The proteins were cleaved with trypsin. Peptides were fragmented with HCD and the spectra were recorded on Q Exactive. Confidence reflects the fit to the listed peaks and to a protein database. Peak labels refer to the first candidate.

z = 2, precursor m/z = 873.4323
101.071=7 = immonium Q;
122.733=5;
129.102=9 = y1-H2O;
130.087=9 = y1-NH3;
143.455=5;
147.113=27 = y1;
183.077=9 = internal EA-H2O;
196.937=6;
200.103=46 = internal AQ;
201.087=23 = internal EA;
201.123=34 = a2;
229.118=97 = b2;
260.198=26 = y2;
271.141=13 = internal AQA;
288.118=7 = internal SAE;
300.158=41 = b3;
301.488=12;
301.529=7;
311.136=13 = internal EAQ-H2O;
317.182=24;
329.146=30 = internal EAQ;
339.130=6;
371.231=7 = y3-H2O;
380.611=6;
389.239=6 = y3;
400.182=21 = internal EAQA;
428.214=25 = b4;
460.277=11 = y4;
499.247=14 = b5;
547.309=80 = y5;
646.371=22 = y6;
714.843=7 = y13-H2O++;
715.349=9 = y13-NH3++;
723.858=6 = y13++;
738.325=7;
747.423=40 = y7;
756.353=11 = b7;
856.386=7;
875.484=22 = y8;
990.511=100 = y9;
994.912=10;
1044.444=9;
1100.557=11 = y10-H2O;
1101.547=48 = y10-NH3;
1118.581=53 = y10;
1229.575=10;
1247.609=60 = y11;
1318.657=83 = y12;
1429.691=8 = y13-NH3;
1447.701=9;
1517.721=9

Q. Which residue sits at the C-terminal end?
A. Lysine, i.e. K.

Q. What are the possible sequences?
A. VEAQAEQN[Deamidated]QTVSAEIK (very high)